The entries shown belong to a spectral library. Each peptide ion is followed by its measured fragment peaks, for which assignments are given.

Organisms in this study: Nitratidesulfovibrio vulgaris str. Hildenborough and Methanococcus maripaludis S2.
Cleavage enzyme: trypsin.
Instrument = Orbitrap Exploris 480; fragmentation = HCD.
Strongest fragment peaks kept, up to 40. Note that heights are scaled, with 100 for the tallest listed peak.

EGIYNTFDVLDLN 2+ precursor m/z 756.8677
102.055 [9] a1, 110.072 [8], 120.081 [12] immonium F,
129.102 [40], 133.061 [100] y1, 136.076 [14] immonium Y,
143.118 [22] int(GI-CO), 171.113 [7] int(GI), 201.124 [29],
215.103 [8] int(DV), 229.118 [44] y2-NH3, 243.135 [10],
246.145 [31] y2, 260.198 [7], 300.155 [13] b3,
328.187 [14] int(DVL), 443.213 [10] int(DVLD), 463.220 [8] b4,
474.256 [7] y4, 478.193 [10] int(NTFD), 577.264 [12] b5,
590.291 [7], 641.259 [8], 642.288 [8],
660.299 [16] b6-H2O, 661.284 [12] b6-NH3, 678.315 [9] b6,
807.373 [8] b7-H2O, 808.350 [9] b7-NH3, 877.508 [8],
905.376 [10], 922.389 [11] b8-H2O, 923.406 [7],
940.405 [33] b8, 941.425 [7], 964.516 [11],
1021.469 [11] b9-H2O, 1022.457 [19] b9-NH3, 1039.471 [19] b9,
1267.582 [10] b11
Match probability: 0.99